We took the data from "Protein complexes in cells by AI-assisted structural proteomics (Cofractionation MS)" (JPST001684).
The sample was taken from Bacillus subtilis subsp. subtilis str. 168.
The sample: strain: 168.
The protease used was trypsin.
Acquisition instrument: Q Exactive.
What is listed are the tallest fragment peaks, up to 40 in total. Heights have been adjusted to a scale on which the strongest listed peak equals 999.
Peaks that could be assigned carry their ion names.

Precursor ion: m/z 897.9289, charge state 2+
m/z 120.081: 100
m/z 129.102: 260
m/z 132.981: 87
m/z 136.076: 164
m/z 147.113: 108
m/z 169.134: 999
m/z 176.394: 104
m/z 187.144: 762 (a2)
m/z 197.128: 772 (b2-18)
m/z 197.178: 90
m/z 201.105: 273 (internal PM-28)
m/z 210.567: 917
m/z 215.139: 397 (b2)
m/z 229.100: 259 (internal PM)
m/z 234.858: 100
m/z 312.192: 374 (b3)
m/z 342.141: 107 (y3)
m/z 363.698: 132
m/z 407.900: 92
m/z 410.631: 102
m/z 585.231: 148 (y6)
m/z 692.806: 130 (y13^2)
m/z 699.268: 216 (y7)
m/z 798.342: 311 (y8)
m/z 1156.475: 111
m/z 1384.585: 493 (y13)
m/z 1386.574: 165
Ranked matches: {"TLPVPMMNIVNGGEHAD": "probable, 90%"}
Molecular formula: C76H123N21O25S2; Theoretical neutral mass: 1793.8440 Da; Precursor mass error: -0.4 ppm; Matched intensity: 55%; Bonds covered: 7 of 16; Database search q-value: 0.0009; Source protein: Enolase (eno, P37869); Protein positions: 141-157; Taxon: Bacillus subtilis; Measured neutral mass: 1793.843 Da